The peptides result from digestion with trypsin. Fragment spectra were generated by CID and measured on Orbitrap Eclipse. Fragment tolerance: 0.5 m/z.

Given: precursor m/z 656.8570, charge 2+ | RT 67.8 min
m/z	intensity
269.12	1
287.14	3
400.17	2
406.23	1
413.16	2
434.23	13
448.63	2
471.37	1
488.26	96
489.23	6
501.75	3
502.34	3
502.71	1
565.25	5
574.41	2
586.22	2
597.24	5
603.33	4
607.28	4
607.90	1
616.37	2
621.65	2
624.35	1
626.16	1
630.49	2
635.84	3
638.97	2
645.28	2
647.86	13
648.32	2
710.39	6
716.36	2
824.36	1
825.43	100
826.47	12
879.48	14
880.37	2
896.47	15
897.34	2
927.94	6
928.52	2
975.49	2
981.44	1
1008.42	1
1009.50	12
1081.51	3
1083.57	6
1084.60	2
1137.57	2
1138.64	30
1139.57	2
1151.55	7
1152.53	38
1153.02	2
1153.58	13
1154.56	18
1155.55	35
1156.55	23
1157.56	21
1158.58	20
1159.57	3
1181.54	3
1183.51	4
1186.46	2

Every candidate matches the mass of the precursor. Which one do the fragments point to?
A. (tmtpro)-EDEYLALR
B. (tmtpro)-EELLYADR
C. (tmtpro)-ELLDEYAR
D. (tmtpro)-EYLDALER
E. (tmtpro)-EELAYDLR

Select D ((tmtpro)-EYLDALER). The b and y ion matches total 4 for A, 3 for B, 3 for C, 11 for D and 3 for E.

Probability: 0.99
Matched peaks: y4 = 488.26, y5 = 603.33, y6 = 716.36, y7 = 879.48, b1 = 434.23, b2 = 597.24, b3 = 710.39, b4 = 825.43, b5 = 896.47, b6 = 1009.50, b7 = 1138.64, y2-NH3 = 287.14, y5-NH3 = 586.22, parent-H2O^2 = 647.86, y4 M+1 = 489.23, b4 M+1 = 826.47, y7 M+1 = 880.37, b5 M+1 = 897.34, b7 M+1 = 1139.57